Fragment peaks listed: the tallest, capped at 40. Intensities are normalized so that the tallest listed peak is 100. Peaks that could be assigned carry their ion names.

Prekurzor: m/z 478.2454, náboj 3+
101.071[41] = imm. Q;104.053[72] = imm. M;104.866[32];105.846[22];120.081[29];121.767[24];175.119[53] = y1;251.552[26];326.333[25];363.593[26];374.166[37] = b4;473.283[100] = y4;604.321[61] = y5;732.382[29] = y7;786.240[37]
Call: SSQAIVDGAMNALR
Est. probability: 90%
Runners-up: none found
Calculated mass: 1431.7140 Da; Precursor error: +0.2 ppm; Matched intensity: 64%; Bonds covered: 5 of 13; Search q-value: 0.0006; Protein match: Protein disulfide-isomerase A6 (PDIA6, A0A671WDS1); Measured neutral mass: 1431.714 Da

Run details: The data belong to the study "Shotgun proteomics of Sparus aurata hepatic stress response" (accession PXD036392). Origin (species): Sparus aurata. Sample conditions: material: liver; trial: overcrowding; time: 54 days. The protease used was trypsin. Acquisition instrument: Q Exactive.